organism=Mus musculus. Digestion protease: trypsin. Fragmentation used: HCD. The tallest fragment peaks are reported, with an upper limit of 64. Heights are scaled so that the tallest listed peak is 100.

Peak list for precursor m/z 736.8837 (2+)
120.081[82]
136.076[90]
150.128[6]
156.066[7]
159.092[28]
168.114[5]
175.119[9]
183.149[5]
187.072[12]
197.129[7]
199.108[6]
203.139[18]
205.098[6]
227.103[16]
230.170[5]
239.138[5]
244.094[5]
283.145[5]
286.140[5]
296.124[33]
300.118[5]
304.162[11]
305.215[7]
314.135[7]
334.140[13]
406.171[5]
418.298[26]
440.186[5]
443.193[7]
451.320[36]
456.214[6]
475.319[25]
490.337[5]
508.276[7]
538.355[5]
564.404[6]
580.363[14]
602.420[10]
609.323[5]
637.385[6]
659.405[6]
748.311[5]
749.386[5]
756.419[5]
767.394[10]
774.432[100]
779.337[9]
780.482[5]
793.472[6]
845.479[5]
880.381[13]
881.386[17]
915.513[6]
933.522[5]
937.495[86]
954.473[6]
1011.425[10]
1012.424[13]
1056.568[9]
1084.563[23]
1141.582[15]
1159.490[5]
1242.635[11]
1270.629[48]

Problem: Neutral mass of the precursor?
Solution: 1471.753 Da; that is (m/z − 1.00728) times 2.

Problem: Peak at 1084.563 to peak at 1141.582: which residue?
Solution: The spacing of 57.019 matches glycine (G), whose residue mass is 57.021.

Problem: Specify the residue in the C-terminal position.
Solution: A, alanine.

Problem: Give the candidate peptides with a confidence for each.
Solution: [TMTpro]-LGPSDYFGEIA
Conf.: 99%
Alternatives: -

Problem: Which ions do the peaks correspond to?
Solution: y2 = 203.139; b1 = 418.298; b2 = 475.319; b4 = 659.405; b5 = 774.432; b6 = 937.495; b7 = 1084.563; b8 = 1141.582; b9 = 1270.629; b5-H2O = 756.419; a7 = 1056.568; a9 = 1242.635; internal GE = 187.072; internal FG = 205.098; internal PSD = 300.118; internal FGE = 334.140; imm(F) = 120.081; imm(Y) = 136.076; cleaved tag = 305.215

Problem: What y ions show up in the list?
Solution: y2.

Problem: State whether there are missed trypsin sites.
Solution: There are none.

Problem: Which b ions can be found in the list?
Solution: b1, b2, b4, b5, b6, b7, b8 and b9.

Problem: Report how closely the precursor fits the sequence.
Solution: Referenced to the computed m/z of 736.8833, the error is +0.6 ppm.